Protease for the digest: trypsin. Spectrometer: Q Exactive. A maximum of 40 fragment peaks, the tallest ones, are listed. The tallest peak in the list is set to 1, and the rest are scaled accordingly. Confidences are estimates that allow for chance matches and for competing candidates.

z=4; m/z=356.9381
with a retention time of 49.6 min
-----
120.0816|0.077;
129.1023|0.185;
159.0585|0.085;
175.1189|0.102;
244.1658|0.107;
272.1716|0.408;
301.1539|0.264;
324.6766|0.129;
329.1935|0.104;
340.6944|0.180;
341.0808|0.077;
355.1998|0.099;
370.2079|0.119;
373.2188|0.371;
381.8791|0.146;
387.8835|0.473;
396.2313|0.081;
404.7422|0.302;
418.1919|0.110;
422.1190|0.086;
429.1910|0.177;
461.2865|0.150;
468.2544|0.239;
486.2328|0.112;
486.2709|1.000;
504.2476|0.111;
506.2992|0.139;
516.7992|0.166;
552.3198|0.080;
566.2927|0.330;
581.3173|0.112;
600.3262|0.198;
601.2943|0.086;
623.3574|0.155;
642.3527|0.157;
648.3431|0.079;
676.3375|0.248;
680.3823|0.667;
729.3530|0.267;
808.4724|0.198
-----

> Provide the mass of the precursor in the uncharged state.
1423.723 Da, obtained as 4 × (m/z − 1.00728).

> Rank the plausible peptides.
NMEELKGHLTPR (99%)

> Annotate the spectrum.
[(175.1189, "y(1)"), (272.1716, "y(2)"), (340.6944, "y(6)++"), (373.2188, "y(3)"), (396.2313, "y(7)-NH3++"), (404.7422, "y(7)++"), (461.2865, "y(8)++"), (516.7992, "y(9)-H2O++"), (581.3173, "y(10)-H2O++"), (623.3574, "y(5)"), (680.3823, "y(6)"), (808.4724, "y(7)")]